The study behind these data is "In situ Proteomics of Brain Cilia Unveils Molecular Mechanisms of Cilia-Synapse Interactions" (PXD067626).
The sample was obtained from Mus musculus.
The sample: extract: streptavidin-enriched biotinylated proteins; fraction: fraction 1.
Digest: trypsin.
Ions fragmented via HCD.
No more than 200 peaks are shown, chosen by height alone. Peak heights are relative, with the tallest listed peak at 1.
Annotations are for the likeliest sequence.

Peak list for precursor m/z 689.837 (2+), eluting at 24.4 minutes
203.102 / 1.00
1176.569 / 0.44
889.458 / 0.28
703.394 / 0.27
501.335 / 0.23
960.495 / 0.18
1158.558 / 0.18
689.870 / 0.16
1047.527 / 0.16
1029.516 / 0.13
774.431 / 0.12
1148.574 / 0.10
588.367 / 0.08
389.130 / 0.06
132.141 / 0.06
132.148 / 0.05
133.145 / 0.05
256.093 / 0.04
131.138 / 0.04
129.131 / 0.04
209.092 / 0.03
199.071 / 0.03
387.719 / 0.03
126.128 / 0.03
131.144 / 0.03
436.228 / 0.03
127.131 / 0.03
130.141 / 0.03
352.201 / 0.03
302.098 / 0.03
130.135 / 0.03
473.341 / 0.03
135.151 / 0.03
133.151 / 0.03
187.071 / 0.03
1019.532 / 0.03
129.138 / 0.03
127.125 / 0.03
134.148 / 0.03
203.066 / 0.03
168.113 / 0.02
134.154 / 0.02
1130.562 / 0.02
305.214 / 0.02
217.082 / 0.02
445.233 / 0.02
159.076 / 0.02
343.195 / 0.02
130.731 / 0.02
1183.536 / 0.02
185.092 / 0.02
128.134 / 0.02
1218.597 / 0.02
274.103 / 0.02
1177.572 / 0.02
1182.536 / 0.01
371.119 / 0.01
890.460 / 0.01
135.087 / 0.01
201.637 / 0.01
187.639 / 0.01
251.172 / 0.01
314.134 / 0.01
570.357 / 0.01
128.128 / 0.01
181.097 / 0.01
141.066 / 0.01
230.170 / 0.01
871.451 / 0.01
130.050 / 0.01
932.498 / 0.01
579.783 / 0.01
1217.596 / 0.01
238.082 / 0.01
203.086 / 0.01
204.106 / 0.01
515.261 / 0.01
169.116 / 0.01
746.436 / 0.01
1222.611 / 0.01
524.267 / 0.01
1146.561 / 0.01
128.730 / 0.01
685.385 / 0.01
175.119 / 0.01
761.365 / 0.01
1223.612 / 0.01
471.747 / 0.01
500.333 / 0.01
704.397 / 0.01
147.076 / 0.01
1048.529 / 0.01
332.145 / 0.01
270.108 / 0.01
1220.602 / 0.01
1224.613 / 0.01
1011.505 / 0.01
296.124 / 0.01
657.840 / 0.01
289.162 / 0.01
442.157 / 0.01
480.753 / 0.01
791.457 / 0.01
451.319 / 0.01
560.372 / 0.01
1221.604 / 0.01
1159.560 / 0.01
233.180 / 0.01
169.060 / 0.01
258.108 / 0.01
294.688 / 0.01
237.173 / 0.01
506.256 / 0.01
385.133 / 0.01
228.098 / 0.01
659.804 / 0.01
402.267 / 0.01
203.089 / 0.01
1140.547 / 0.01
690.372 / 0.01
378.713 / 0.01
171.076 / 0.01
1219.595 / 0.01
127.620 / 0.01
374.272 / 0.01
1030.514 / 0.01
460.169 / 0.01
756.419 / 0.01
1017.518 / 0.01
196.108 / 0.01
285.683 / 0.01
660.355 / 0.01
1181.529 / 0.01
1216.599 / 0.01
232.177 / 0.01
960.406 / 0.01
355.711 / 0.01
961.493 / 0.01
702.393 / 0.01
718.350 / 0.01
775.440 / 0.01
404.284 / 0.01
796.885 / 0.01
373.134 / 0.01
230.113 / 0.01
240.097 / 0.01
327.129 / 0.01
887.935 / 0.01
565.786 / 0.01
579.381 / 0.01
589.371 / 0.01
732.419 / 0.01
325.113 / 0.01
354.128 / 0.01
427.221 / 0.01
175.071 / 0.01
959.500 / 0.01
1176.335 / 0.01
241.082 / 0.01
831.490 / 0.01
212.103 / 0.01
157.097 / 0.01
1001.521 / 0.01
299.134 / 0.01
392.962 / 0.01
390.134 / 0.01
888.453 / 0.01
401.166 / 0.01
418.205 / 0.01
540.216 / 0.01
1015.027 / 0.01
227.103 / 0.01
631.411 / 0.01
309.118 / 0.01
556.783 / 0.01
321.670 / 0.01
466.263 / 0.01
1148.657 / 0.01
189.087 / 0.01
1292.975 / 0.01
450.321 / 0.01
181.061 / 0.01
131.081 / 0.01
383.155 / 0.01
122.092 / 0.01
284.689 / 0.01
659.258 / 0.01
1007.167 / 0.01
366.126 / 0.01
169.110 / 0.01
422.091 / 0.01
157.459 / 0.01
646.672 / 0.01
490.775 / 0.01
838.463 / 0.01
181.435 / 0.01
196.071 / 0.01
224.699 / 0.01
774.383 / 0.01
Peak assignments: {"126.128": "tag reporter", "127.125": "tag reporter", "127.131": "tag reporter", "128.128": "tag reporter", "128.134": "tag reporter", "129.131": "tag reporter", "129.138": "tag reporter", "130.135": "tag reporter", "130.141": "tag reporter", "131.081": "int(AS-CO)", "131.138": "tag reporter", "131.144": "tag reporter", "132.141": "tag reporter", "132.148": "tag reporter", "133.145": "tag reporter", "133.151": "tag reporter", "134.148": "tag reporter", "134.154": "tag reporter", "135.151": "tag reporter", "141.066": "int(AS-H2O)", "159.076": "int(AS)", "175.071": "int(SD-CO)", "185.092": "y2-H2O", "187.071": "int(DA)", "189.087": "int(SE-CO)", "199.071": "int(SE-H2O)", "203.066": "int(SD)", "203.102": "y2", "204.106": "y2 iso1", "209.092": "int(EP-H2O)", "217.082": "int(SE)", "227.103": "int(EP)", "256.093": "int(SDA-H2O)", "258.108": "int(ADA)", "274.103": "int(SDA)", "302.098": "int(DAD)", "305.214": "tag ion", "314.134": "y3-H2O", "332.145": "y3", "373.134": "int(DADA)", "374.272": "a1", "389.130": "int(SDAD)", "390.134": "int(SDAD) iso1", "401.166": "y4-H2O", "402.267": "b1", "473.341": "a2", "501.335": "b2", "560.372": "a3", "570.357": "b3-H2O", "588.367": "b3", "589.371": "b3 iso1", "685.385": "b4-H2O", "703.394": "b4", "704.397": "b4 iso1", "746.436": "a5", "756.419": "b5-H2O", "774.431": "b5", "775.440": "b5 iso1", "871.451": "b6-H2O", "889.458": "b6", "890.460": "b6 iso1", "932.498": "a7", "960.495": "b7", "961.493": "b7 iso1", "1019.532": "a8", "1029.516": "b8-H2O", "1030.514": "b8-H2O iso1", "1047.527": "b8", "1048.529": "b8 iso1", "1148.574": "a9", "1158.558": "b9-H2O", "1159.560": "b9-H2O iso1", "1176.569": "b9", "1177.572": "b9 iso1"}
Best candidate: [TMTpro]-PVSDADASEPS (almost certain)
Modified residues: a TMTpro tag on the N-terminus
Matched intensity: 82%
Bond coverage: 9 of 10
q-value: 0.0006
Protein's organism: Mus musculus
Precursor neutral mass: 1377.659 Da